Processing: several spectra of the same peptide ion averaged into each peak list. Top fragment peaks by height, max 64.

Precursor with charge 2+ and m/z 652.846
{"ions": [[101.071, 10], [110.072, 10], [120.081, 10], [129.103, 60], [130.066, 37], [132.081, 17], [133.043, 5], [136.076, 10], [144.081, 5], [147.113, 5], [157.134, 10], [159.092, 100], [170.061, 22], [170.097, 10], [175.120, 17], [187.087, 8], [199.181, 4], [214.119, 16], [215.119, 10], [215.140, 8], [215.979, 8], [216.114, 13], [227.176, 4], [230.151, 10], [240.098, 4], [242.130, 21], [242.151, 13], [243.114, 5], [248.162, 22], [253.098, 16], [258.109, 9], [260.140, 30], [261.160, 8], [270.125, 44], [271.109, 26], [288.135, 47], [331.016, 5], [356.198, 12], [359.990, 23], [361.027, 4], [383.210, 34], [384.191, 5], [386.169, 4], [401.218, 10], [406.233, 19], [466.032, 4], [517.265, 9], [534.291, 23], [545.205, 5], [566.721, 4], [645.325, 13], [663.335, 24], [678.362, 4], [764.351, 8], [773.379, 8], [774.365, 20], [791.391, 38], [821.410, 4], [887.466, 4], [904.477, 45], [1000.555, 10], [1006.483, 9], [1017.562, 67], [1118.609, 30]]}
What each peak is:
- 248.162: y2
- 406.233: y4
- 534.291: y5
- 663.335: y6
- 791.391: y7
- 904.477: y8
- 1017.562: y9
- 1118.609: y10
- 288.135: b2
- 401.218: b3
- 230.151: y2-H2O
- 517.265: y5-NH3
- 645.325: y6-H2O
- 773.379: y7-H2O
- 774.365: y7-NH3
- 270.125: b2-H2O
- 383.210: b3-H2O
- 260.140: a2
- 199.181: int(LL-CO)
- 215.140: int(TL)
- 227.176: int(LL)
- 240.098: int(QE-H2O)
- 242.151: int(LQ)
- 258.109: int(QE)
- 386.169: int(QEQ)
- 101.071: imm Q
- 159.092: imm W
What it could be:
1) WTLLQEQGTKT: 99%
Molecular formula: C58H93N15O19

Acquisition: The sample was taken from Homo sapiens. Fragmentation used: HCD.